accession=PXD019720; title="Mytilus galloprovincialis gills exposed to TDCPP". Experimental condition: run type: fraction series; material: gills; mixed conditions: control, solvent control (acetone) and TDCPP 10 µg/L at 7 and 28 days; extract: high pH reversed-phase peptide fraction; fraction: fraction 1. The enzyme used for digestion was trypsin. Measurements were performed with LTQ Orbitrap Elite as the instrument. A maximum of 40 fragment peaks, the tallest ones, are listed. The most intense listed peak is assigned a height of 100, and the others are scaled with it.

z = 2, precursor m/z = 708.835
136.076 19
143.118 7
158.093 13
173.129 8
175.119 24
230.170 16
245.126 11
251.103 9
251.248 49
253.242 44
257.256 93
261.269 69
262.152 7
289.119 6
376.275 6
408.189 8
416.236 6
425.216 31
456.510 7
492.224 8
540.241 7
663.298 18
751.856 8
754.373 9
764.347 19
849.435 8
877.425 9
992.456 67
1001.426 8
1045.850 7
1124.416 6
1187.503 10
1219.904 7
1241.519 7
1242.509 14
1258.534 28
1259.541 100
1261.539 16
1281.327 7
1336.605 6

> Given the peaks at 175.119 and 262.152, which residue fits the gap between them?
Gap of 87.033 observed, consistent with residue mass 87.032 for serine (S).

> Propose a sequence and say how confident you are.
1. (+229.16)-GESC(+57.02)TLDYSR - confident

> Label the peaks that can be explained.
* 175.119 = y(1)
* 262.152 = y(2)
* 425.216 = y(3)
* 540.241 = y(4)
* 754.373 = y(6)
* 1001.426 = y(8)
* 416.236 = b(2)
* 663.298 = b(4)
* 764.347 = b(5)
* 877.425 = b(6)
* 992.456 = b(7)
* 158.093 = y(1)-NH3
* 245.126 = y(2)-NH3
* 408.189 = y(3)-NH3
* 492.224 = y(8)-H2O 2+
* 849.435 = a(6)
* 136.076 = Imm-Y
* 230.170 = tag ion

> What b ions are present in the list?
b2, b4, b5, b6 and b7.